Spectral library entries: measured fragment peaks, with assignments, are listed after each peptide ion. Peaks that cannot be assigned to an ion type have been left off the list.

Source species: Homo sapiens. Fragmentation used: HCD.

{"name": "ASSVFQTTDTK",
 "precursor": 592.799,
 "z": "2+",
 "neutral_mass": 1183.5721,
 "data": [[120.082, 0.089, "imm. F"], [129.103, 0.085, "y1-H2O"], [131.082, 0.117, "a2"], [147.114, 0.030, "y1"], [159.078, 0.144, "b2"], [228.099, 0.320, "b3-H2O"], [246.111, 0.046, "b3"], [248.163, 0.204, "y2"], [317.184, 0.033, "a4"], [327.169, 0.144, "b4-H2O"], [345.179, 0.035, "b4"], [363.190, 0.035, "y3"], [420.712, 0.050, "y7++"], [464.242, 0.119, "y4"], [504.759, 0.027, "y9-H2O++"], [565.286, 0.330, "y5"], [675.339, 0.101, "y6-H2O"], [676.326, 0.169, "y6-NH3"], [693.347, 0.227, "y6"], [805.378, 0.049, "b8-NH3"], [822.402, 0.093, "b8"], [840.416, 1.000, "y7"], [939.486, 0.187, "y8"], [1026.515, 0.283, "y9"]]}
Probability: 99%